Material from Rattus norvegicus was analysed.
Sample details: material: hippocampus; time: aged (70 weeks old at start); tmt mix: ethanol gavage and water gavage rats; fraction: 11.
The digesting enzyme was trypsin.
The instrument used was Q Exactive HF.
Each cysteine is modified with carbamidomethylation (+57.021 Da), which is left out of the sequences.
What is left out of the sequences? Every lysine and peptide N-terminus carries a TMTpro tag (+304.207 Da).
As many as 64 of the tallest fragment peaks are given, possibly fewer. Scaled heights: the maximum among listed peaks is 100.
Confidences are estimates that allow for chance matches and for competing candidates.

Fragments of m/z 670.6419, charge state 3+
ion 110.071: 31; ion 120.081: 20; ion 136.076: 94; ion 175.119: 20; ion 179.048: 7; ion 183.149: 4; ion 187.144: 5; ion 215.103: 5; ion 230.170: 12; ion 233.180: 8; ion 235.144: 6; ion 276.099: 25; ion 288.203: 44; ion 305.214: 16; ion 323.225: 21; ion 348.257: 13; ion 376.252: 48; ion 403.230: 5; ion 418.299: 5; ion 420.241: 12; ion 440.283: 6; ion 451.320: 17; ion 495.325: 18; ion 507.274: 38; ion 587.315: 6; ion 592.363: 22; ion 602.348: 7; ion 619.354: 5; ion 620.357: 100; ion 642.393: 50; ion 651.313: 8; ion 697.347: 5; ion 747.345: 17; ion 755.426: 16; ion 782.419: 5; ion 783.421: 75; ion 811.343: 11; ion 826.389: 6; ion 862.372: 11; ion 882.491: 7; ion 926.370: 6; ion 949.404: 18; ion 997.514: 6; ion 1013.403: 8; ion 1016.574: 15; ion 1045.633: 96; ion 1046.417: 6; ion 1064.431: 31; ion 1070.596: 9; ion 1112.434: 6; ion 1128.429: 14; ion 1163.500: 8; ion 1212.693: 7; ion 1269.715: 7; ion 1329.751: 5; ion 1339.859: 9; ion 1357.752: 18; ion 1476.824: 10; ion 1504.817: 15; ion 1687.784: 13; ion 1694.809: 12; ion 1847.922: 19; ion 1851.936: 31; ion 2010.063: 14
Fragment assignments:
136.08 → imm Y
175.12 → y1
288.20 → y2
305.21 → tag ion
403.23 → y3
420.24 → b1
507.27 → b2
587.32 → y5-CH4SO
592.36 → a3
602.35 → b3-H2O
620.36 → b3
651.31 → y5
747.35 → y6-CH4SO
755.43 → a4
783.42 → b4
811.34 → y6
862.37 → y7-CH4SO
882.49 → b5
926.37 → y7
949.40 → y8-CH4SO
997.51 → b6
1013.40 → y8
1064.43 → y9-CH4SO
1128.43 → y9
1163.50 → y10-CH4SO
Proposed sequence: DSLYVDSDCTM[Oxidation]DIR
How sure: 0.99
PTMs: oxidation on M11; Formula: C76[13C]7H133N19[15N]2O32S2; Error: -0.2 ppm; Share of listed intensity explained: 49%; Bond coverage: 12 of 13; Protein: Profilin-2 (Pfn2, Q9EPC6); Precursor neutral mass: 2008.904 Da; Order not fixed by the main ion series: T10-M11